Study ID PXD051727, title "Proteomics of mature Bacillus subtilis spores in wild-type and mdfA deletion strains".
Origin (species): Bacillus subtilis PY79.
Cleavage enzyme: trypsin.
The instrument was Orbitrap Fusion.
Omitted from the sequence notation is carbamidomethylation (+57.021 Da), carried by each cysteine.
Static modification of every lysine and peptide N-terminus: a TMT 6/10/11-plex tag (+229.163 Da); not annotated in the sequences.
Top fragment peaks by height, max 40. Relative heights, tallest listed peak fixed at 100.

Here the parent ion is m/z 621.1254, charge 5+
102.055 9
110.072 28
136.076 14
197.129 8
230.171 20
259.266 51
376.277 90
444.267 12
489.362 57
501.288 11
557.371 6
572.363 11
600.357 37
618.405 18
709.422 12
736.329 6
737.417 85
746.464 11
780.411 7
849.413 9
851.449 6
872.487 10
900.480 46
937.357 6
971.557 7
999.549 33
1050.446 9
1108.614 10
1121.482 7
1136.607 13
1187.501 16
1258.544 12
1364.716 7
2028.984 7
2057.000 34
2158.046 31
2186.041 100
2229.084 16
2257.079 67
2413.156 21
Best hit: VDGVHYVHLDEDRYEEAVGAELK 0.99
Modified residues: only the fixed ones
Theoretical neutral mass: 3100.5871 Da
Precursor mass error: +1.1 ppm
Explained intensity: 84%
Bond coverage: 16 of 22
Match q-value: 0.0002
Protein match: Spore coat protein SA (cotSA, P46915)
Position in protein: 54-76
Species: Bacillus subtilis
Measured neutral mass: 3100.591 Da
Order taken from the database: V1-D2, L9-D10, E11-E15
Assignments: 102.055 is immonium E, 110.072 is immonium H, 136.076 is immonium Y, 230.171 is whole tag, 376.277 is y1, 444.267 is b2, 489.362 is y2, 501.288 is b3, 572.363 is a4, 600.357 is b4, 618.405 is y3, 709.422 is a5, 737.417 is b5, 746.464 is y5, 872.487 is a6, 900.480 is b6, 971.557 is a7, 999.549 is b7, 1108.614 is a8, 1136.607 is b8, 1364.716 is b10, 2057.000 is b15, 2158.046 is a16, 2186.041 is b16, 2229.084 is a17, 2257.079 is b17, 2413.156 is b19